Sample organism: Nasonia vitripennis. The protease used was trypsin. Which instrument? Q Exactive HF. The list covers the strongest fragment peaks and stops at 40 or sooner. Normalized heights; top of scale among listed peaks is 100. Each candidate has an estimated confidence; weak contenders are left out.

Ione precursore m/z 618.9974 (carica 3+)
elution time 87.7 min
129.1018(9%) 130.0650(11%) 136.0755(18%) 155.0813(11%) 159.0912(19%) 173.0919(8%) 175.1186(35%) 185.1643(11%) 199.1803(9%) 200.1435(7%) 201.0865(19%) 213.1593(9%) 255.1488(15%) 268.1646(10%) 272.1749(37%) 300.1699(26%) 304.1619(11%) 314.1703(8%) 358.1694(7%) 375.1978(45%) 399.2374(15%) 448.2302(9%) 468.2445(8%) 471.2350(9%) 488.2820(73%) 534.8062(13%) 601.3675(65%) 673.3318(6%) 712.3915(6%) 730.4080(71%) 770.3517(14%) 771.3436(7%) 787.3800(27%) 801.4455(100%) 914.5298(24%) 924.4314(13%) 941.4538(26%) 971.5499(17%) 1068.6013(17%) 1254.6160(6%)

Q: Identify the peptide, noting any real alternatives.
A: WLVLC[+57.0215]N[+0.9840]PGLAEIIAER
Confidence: 0.90
Alternatives: -

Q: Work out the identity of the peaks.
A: y1 (175.1186) | y2 (304.1619) | y3 (375.1978) | y4 (488.2820) | y5 (601.3675) | y6 (730.4080) | y7 (801.4455) | y8 (914.5298) | y9 (971.5499) | y10 (1068.6013) | y10++ (534.8062) | b2 (300.1699) | b3 (399.2374) | b6 (787.3800) | b8 (941.4538) | b11 (1254.6160) | y3-NH3 (358.1694) | y6-H2O (712.3915) | b6-NH3 (770.3517) | b8-NH3 (924.4314) | a2 (272.1749) | PG internal (155.0813) | AE-CO internal (173.0919) | LV-CO internal (185.1643) | AE internal (201.0865) | LV internal (213.1593) | PGL internal (268.1646) | LAE internal (314.1703) | PGLAE internal (468.2445) | immonium W (159.0912)

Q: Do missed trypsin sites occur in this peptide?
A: No missed cleavages.

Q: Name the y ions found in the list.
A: y1, y2, y3, y4, y5, y6, y7, y8, y9 and y10.

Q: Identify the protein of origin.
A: Glycogen phosphorylase, muscle form (PYGM, P00489, Oryctolagus cuniculus), residues 492 to 507.

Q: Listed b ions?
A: b2, b3, b6, b8 and b11.